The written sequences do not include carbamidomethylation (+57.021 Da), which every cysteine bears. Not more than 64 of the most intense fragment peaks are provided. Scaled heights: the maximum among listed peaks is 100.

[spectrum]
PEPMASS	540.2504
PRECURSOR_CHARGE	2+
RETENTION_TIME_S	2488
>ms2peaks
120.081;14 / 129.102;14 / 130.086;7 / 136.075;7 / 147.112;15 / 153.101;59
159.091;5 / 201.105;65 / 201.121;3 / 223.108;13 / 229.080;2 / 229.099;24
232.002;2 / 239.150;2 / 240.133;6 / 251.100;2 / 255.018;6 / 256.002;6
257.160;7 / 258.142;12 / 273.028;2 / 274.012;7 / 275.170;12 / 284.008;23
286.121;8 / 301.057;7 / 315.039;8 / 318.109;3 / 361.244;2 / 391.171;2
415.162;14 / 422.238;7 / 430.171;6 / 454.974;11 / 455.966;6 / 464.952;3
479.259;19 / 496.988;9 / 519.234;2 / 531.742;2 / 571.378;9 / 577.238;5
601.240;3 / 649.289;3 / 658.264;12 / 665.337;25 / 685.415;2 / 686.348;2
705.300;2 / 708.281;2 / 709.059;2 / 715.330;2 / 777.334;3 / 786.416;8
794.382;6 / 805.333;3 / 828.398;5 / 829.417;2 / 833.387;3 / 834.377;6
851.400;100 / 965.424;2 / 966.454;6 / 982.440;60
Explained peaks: 147.11 y_1 +K, 275.17 y_2 +Q, 422.24 y_3 +F, 479.26 y_4 +G, 240.13 y_4^2, 665.34 y_5 +W, 794.38 y_6 +E, 851.40 y_7 +G, 982.44 y_8 +M, 229.10 b_2 +PM, 286.12 b_3 +G, 415.16 b_4 +E, 601.24 b_5 +W, 658.26 b_6 +G, 805.33 b_7 +F, 129.10 y_1-H2O, 130.09 y_1-NH3, 257.16 y_2-H2O, 258.14 y_2-NH3, 833.39 y_7-H2O, 834.38 y_7-NH3, 201.11 a_2, 777.33 a_7, 531.74 parent-NH3^2, 318.11 internal MGE, 430.17 internal GEWG, 519.23 internal WGFQ, 120.08 imm F, 159.09 imm W
Assignment: PMGEWGFQK, confident
Mods: none | Chemical formula: C50H70N12O13S | Theoretical neutral mass: 1078.4906 Da | Matched intensity: 66% | Backbone bonds with an ion: 8 of 8 | Protein: Starch-binding domain-containing protein 1 (STBD1, O95210) | Position in protein: 149-157 | Species: Homo sapiens | Measured neutral mass: 1078.486 Da | Order taken from the database: none

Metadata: organism=Homo sapiens. The experiment used HCD for fragmentation.